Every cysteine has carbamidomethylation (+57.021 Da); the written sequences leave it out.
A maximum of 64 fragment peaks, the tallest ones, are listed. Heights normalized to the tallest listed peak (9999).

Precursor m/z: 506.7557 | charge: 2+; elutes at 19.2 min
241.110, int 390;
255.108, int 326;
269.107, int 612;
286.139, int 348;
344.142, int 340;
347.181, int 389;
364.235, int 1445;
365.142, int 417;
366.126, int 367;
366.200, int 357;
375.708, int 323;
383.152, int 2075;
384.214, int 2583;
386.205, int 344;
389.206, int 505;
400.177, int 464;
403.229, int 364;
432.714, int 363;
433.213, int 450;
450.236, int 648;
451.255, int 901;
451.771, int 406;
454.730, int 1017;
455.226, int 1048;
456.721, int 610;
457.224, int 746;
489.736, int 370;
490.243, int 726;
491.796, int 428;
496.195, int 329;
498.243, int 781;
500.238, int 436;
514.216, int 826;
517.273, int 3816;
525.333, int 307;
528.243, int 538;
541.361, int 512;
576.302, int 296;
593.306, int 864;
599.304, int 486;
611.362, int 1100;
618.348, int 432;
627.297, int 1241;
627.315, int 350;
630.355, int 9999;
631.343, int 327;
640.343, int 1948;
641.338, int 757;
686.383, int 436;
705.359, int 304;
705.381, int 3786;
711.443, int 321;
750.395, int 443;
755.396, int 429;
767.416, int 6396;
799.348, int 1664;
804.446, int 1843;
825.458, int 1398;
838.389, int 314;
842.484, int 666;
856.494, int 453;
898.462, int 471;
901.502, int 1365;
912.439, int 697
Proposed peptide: NMHLNLDR
Confidence: 99%
Theoretical neutral mass: 1011.4920 Da | Error: +4.8 ppm | Intensity explained: 46% | Bonds covered: 6 of 7 | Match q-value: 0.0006 | Observed mass: 1011.497 Da
Peak assignments: {"y3 +LDR": 403.229, "y4 +N": 517.273, "y5 +L": 630.355, "y6 +H": 767.416, "y6(2+)": 384.214, "y7 +M": 898.462, "b3 +NMH": 383.152, "b7": 838.389, "y3-NH3": 386.205, "y4-NH3": 500.238, "y6-NH3": 750.395, "b3-H2O": 365.142, "b3-NH3": 366.126, "b6-H2O": 705.359, "precursor-NH3(2+)": 498.243, "int. MH-CO": 241.110, "int. MH": 269.107}

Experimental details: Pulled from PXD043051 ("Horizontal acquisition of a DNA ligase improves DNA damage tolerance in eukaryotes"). Organism(s): Adineta vaga. Sample details: material: whole animal soluble protein extract. Digest: trypsin. Data were collected on timsTOF Pro.